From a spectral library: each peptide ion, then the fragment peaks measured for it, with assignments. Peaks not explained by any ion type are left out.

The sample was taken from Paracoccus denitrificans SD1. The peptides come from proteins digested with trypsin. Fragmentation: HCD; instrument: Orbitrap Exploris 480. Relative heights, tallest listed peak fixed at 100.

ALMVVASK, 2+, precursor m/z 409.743
72.0815 24 imm. V
84.0815 7 imm. K-NH3
86.0970 100 imm. L/I
104.0532 38 imm. M
129.1024 12 y1-H2O
143.1180 15 int. VA-CO
147.1125 8 y1
157.1335 87 a2
159.0767 3 int. AS
171.1128 9 int. VA
171.1496 6 int. VV-CO
185.1284 31 b2
199.1441 4 int. VV
203.1208 7 int. MV-CO
217.1367 6 int. LM-CO
231.1164 11 int. MV
234.1448 14 y2
245.1311 3 int. LM
305.1821 18 y3
316.1688 3 b3
330.1851 8 int. MVV
401.2232 3 int. MVVA
404.2506 20 y4
503.3191 21 y5
634.3597 33 y6
Estimated confidence: 0.99

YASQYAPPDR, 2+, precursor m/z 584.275
84.0447 7 imm. Q-NH3
101.0713 12 imm. Q
136.0760 100 imm. Y
175.1189 49 y1
207.1130 54 a2
216.0979 43 int. SQ
235.1074 32 b2
379.1635 6 int. SQY
432.1889 7 b4-H2O
450.1984 7 b4
484.2511 88 y4
555.2897 54 y5
718.3505 76 y6
933.4329 40 y8
Estimated confidence: 0.99

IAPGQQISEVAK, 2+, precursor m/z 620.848
86.0970 17 imm. L/I
101.0714 4 imm. Q
102.0554 3 imm. E
127.0867 2 int. PG-CO
129.1022 5 y1-H2O
130.0863 3 y1-NH3
147.1128 11 y1
155.0812 6 int. PG
157.1335 12 a2
185.1284 9 b2
200.1389 2 y2-H2O
217.0815 1 int. SE
218.1497 10 y2
242.1496 1 int. QI
283.1400 10 int. PGQ
317.2180 4 y3
411.1982 6 int. PGQQ
442.7455 6 y8-H2O++
446.2623 1 y4
451.7523 1 y8++
519.7825 1 y10-H2O++
520.2748 10 y10-NH3++
524.2821 5 int. PGQQI
528.7876 100 y10++
533.2925 11 y5
564.3072 7 y11++
646.3757 7 y6
757.4101 2 y7-NH3
774.4358 8 y7
885.4691 1 y8-NH3
902.4962 4 y8
959.5156 14 y9
1056.5668 16 y10
Estimated confidence: 0.99